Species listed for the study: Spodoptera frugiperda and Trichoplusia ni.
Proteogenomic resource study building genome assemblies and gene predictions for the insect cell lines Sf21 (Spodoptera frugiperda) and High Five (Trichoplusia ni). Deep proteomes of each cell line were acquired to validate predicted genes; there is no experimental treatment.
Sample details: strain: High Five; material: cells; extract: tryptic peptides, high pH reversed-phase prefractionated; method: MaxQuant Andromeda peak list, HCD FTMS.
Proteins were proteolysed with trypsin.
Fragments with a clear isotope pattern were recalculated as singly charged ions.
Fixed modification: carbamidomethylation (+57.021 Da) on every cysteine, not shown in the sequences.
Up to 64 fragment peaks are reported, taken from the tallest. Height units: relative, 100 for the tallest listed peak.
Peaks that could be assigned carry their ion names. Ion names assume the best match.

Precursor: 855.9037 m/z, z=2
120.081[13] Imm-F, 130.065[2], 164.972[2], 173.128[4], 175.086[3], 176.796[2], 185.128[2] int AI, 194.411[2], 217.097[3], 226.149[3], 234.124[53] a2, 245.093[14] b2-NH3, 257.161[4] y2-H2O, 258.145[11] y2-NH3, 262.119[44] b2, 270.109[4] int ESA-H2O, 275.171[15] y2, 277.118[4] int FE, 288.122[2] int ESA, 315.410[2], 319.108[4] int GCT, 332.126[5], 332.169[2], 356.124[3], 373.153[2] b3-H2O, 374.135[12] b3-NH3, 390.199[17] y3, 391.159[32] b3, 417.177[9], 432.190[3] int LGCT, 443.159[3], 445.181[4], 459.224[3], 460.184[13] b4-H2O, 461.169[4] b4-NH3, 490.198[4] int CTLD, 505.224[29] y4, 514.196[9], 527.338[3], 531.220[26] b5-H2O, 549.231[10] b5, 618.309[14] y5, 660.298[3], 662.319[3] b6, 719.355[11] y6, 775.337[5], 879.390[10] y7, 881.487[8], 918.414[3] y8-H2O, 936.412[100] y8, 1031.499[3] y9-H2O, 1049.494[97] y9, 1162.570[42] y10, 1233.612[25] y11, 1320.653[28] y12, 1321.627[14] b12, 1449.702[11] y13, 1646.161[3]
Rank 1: NFESAILGCTLDDQK
Confidence in the match: 99%
Calculated mass: 1709.7931 Da
Matched intensity: 89%
Order not shown by the fragments: N1-F2, Q14-K15